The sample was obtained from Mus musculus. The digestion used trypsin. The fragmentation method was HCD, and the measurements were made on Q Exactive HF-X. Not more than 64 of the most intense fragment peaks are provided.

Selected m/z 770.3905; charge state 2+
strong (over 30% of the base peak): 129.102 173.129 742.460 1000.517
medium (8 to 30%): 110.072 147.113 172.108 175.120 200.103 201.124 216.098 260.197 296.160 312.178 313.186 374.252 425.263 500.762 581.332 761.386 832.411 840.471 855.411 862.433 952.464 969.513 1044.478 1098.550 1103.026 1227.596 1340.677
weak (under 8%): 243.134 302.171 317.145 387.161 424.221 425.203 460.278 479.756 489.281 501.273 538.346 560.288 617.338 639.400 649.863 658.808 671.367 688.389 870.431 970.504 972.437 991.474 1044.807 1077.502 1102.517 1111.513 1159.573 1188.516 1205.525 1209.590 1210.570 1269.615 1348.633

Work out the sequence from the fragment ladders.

Precursor m/z = 770.3905, charge = 2+, neutral mass = 1538.766 Da.

From a start of water plus a proton (19.018), the y ions read from the C-terminal end:
y1 175.120: +156.102 = R
y2 312.178: +137.058 = H
y3 425.263: +113.085 = L/I
y4 538.346: +113.083 = L/I
y5 639.400: +101.054 = T
y7 840.471: +201.071 = a gap consistent with N + S
y8 969.513: +129.042 = E
y9 1098.550: +129.037 = E
y10 1227.596: +129.046 = E
y11 1340.677: +113.081 = L/I
From the last y ion up to MH+: 199.10 = a gap consistent with A + Q

Series: b; read from: N-terminus; start: a proton (1.007):
b2 200.103: +199.096 = a gap consistent with A + Q
b3 313.186: +113.083 = L/I

Combined: [gap 199.096]LEEE[gap 201.071]TLLHR. These steps give only the mass of each gap. Each L may be isoleucine.

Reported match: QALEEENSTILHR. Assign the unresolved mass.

QA weighs 199.096, for the gap of 199.096.
NS weighs 201.075, for the gap of 201.071.
The peptide's calculated mass is 1538.769 Da.

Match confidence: 99%
Assignments: y1 at 175.120, precursor-H2O++ at 761.386, imm(H) at 110.072, b2 at 200.103, y9 at 1098.550, a2 at 172.108, y10 at 1227.596, y3 at 425.263, y2 at 312.178, b3 at 313.186, y7 at 840.471, y8 at 969.513, b3-NH3 at 296.160, y11 at 1340.677, y4 at 538.346, y5 at 639.400, int STI at 302.171, b4-NH3 at 425.203, b4-H2O at 424.221, y10-NH3 at 1210.570, y10-H2O at 1209.590, b12-NH3 at 1348.633